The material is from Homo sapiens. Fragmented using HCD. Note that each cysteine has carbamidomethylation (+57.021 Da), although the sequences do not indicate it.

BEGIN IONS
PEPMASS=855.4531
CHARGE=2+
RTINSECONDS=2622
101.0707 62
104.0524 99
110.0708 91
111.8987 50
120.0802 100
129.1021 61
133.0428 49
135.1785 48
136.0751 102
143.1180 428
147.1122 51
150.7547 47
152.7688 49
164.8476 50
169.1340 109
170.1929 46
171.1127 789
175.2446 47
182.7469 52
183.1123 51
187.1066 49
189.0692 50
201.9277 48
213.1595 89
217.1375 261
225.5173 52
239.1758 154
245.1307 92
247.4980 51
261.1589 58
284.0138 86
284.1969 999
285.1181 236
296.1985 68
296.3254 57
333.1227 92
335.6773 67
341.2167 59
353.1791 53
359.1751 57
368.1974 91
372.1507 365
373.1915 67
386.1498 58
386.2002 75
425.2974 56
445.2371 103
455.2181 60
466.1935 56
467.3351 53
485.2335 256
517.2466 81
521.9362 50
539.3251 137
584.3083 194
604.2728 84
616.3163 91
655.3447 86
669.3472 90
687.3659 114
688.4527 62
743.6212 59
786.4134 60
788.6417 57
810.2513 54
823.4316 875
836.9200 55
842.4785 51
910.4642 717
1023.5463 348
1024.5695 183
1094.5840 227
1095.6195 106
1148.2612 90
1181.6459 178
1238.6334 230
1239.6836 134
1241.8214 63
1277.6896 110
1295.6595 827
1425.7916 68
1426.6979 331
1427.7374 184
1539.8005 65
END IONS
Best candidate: AVLMGGSALSPAAVISHE [99%]
Elemental formula: C74H124N20O24S
Calculated monoisotopic mass: 1708.8818 Da
Error: +5.8 ppm
Matched intensity: 65%
Backbone bonds with an ion: 13 of 17
Protein's organism: Homo sapiens
Measured neutral mass: 1708.892 Da
Stretches of unproven order: A1-V2, G6-S7, P11-A12, H17-E18
Fragment ions:
104.05  M immonium
110.07  H immonium
143.12  a2
171.11  b2
189.07  int. MG
213.16  int. VL
217.14  int. LM-CO
245.13  int. LM
284.20  b3
285.12  y2
333.12  int. MGGS
359.18  int. LMGG
372.15  y3
485.23  y4
584.31  y5
616.32  b7
655.34  y6
669.35  b8-H2O
823.43  y8
910.46  y9
1023.55  y10
1094.58  y11
1238.63  y13
1295.66  y14
1425.79  b16
1426.70  y15
1539.80  y16